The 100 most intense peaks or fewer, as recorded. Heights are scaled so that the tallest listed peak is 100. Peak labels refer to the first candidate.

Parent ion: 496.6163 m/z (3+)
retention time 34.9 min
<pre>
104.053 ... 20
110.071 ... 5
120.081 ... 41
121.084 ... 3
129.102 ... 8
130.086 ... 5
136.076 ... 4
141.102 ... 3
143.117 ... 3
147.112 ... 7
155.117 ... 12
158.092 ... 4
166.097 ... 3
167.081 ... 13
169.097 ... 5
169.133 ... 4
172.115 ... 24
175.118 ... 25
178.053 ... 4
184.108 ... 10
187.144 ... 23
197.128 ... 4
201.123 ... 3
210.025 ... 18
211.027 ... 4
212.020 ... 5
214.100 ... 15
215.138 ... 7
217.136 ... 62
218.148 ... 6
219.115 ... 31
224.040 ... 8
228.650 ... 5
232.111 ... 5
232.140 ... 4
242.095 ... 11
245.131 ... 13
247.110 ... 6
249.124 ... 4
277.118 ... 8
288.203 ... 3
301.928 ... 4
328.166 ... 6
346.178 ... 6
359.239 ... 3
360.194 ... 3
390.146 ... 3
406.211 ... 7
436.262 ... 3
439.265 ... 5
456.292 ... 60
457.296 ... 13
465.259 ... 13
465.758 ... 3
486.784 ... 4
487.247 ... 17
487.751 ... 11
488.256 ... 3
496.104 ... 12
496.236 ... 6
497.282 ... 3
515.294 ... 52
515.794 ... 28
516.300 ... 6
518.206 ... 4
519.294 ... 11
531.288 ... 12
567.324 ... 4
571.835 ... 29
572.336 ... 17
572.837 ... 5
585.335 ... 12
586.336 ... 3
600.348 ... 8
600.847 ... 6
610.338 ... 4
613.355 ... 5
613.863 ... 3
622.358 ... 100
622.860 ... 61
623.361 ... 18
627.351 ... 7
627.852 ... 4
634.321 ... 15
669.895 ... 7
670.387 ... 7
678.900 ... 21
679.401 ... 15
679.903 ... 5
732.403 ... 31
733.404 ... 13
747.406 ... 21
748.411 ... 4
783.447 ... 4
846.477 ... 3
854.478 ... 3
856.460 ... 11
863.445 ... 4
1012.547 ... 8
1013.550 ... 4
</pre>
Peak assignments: 104.053 is M immonium | 158.092 is y1-NH3 | 175.118 is y1 | 217.136 is a2 | 245.131 is b2 | 328.166 is b3-H2O | 346.178 is b3 | 436.262 is y8^2 | 486.784 is y9^2 | 515.294 is y10^2 | 515.794 is y10^2 iso1 | 516.300 is y10^2 iso2 | 519.294 is b10-NH3^2 | 531.288 is y5 | 571.835 is y11^2 | 572.336 is y11^2 iso1 | 572.837 is y11^2 iso2 | 613.355 is y12-H2O^2 | 622.358 is y12^2 | 622.860 is y12^2 iso1 | 623.361 is y12^2 iso2 | 669.895 is y13-H2O^2 | 670.387 is y13-NH3^2 | 678.900 is y13^2 | 679.401 is y13^2 iso1 | 679.903 is y13^2 iso2 | 783.447 is b8-H2O | 854.478 is y8-NH3 | 1012.547 is y10-NH3 | 1013.550 is y10-NH3 iso1
Possible sequences: {"MLTIGTALRPSATR": 0.99}
Calculated monoisotopic mass: 1486.8290 Da | Observed mass: 1486.827 Da
Likely also present: QMFEPALR (2+, m/z 496.26): 288.203 is y2 | 359.239 is y3 | 456.292 is y4 | 585.335 is y5 | 732.403 is y6 | 863.445 is y7

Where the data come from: Proteins were digested with trypsin. Spectrometer: Q Exactive HF.